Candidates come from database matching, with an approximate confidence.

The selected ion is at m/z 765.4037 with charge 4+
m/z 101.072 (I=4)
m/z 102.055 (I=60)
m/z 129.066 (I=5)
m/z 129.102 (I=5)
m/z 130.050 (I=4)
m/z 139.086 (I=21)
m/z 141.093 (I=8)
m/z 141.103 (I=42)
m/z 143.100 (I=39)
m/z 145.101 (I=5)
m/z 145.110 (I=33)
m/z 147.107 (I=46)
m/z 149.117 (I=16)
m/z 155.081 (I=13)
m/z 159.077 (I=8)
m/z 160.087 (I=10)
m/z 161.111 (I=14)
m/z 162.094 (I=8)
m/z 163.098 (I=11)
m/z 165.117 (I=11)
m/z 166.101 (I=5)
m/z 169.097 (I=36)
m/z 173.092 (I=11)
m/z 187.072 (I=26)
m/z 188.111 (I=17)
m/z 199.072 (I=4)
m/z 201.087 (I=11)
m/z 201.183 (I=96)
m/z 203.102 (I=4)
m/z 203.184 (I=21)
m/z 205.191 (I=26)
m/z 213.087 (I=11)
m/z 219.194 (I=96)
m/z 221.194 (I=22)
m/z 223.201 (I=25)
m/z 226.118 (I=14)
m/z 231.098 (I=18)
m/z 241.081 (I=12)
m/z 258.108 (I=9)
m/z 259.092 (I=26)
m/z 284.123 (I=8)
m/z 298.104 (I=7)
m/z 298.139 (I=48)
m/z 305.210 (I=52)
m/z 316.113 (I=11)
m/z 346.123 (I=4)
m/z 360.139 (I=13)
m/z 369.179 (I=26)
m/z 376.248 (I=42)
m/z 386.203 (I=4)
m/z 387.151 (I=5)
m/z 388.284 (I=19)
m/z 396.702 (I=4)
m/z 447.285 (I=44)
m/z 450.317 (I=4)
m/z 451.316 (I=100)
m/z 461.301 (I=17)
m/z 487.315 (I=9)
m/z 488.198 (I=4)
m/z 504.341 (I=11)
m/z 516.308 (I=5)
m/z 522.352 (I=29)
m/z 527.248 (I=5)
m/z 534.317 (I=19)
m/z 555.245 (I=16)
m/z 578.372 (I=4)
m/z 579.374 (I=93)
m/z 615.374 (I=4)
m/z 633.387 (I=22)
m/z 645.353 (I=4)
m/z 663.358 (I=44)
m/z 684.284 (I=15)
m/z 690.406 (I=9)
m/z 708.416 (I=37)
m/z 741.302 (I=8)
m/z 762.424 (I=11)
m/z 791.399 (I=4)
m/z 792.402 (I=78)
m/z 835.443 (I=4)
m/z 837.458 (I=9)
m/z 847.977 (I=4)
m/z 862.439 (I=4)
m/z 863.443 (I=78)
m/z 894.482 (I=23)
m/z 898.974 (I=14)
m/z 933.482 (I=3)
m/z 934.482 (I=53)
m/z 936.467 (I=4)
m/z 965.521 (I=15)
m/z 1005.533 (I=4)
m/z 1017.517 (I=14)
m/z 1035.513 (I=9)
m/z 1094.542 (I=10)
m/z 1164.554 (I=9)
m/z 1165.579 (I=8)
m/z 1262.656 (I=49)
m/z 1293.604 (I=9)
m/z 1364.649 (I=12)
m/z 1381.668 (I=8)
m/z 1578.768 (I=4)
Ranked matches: {"(+304.21)-AASEEAATEEAK(+304.21)PAEAGEEGAK(+304.21)": "99%"}
Formula: C108[13C]21H212N33[15N]3O48 | Calculated mass: 3057.5870 Da | Explained intensity: 63% | Bonds covered: 19 of 21 | Source protein: Myristoylated alanine-rich C-kinase substrate (A0A3Q1EGV6) | Measured neutral mass: 3057.586 Da | Residues whose order the peaks leave open: P13-E15
Peaks accounted for: 451.316 y1, 579.374 y3, 792.402 b5, 863.443 b6, 102.055 imm. E, 934.482 b7, 305.210 tag ion, 1262.656 y10, 298.139 int(PAE), 663.358 b4, 447.285 b2, 141.103 int(PA-CO), 376.248 b1, 708.416 y4, 169.097 int(PA), 522.352 y2, 187.072 int(GE), 259.092 int(EE), 894.482 y6, 633.387 int(EAK(+304.21)), 534.317 b3, 231.098 int(TE), 965.521 y7, 898.974 b12++, 1017.517 b8-H2O, 155.081 int(AT-H2O), 360.139 int(TEE), 241.081 int(EE-H2O), 1364.649 b11, 173.092 int(AT), 762.424 int(EEAK(+304.21)), 504.341 y2-H2O, 201.087 int(EA), 213.087 int(TE-H2O), 316.113 int(GEE), 1293.604 b10, 1035.513 b8, 837.458 y5, 1164.554 b9, 258.108 int(EAG), 690.406 y4-H2O, 159.077 int(AS), 298.104 int(GEE-H2O), 129.066 int(AG), 387.151 int(EAGE), 516.308 b3-H2O, 835.443 a6, 645.353 b4-H2O, 847.977 y11++, 346.123 int(SEE), 203.102 int(TE-CO), 615.374 int(EAK(+304.21)-H2O), 101.072 int(AG-CO)

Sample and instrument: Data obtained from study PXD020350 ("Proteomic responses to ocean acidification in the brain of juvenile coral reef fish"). The sample is from Acanthochromis polyacanthus. Sample conditions: material: whole brain; time: juvenile, 5 weeks old; extract: protein, tryptic peptides, SCX fractionated; mixed channels: control and elevated CO2 (short-term, long-term, inter-generational) for sensitive and tolerant parental phenotypes. Protease: trypsin. These spectra were measured on Q Exactive HF.